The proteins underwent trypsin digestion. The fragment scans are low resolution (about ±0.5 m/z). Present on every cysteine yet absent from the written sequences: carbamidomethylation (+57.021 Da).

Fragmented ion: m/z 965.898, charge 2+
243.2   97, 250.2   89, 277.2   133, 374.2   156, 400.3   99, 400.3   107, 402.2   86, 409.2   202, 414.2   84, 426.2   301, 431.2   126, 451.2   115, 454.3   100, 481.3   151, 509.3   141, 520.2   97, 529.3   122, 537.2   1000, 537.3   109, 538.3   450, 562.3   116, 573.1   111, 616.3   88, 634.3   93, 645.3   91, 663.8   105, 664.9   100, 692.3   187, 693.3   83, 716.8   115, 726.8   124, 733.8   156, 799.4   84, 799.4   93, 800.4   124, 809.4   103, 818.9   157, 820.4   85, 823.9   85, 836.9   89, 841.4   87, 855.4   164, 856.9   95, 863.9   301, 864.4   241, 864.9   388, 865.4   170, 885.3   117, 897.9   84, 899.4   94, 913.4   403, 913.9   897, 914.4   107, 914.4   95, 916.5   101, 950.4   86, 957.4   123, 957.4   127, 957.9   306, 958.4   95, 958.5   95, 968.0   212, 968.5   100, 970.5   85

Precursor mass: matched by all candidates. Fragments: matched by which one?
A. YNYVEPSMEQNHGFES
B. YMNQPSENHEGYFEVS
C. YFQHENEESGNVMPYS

Select B (YMNQPSENHEGYFEVS).

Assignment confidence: 99%
Marked peaks:
b2-H2O 277.2
b3 409.2
y4 481.3
a4 509.3
b4-NH3 520.2
b4 537.2
b5-H2O 616.3
b5 634.3
b14²⁺ 863.9
b15²⁺ 913.4